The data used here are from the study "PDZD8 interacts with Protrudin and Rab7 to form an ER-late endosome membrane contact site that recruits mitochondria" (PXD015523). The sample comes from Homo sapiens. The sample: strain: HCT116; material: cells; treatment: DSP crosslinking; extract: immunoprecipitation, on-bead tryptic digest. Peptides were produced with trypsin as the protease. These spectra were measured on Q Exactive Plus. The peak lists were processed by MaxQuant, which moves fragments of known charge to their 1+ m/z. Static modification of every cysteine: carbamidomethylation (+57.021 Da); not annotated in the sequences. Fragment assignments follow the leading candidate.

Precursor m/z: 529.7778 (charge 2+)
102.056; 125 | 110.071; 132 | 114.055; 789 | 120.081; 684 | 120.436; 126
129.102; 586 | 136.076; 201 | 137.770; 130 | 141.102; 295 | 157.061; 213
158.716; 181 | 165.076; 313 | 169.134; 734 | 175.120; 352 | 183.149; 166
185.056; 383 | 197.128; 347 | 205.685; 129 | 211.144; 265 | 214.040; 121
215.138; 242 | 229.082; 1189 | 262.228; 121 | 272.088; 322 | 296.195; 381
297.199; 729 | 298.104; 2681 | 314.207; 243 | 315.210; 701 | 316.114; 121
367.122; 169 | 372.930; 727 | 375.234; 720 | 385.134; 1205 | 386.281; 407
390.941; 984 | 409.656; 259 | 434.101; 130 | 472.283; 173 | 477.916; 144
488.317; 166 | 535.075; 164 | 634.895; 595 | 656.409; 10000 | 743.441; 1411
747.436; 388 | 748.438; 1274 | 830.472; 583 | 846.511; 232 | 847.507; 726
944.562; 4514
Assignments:
* 175.12 = y1
* 375.23 = y3
* 488.32 = y4
* 656.41 = y6
* 743.44 = y7
* 830.47 = y8
* 114.06 = b1
* 229.08 = b2
* 316.11 = b3
* 298.10 = b3-H2O
* 385.13 = b4-H2O
* 296.20 = internal-LSL-H2O
* 314.21 = internal-LSL
Leading candidate: (+42.01)-ADSSPALSLR - 0.99
Modifications: acetylation on the N-terminus | Formula: C44H75N13O17 | Explained intensity: 52% | Bonds covered: 7 of 9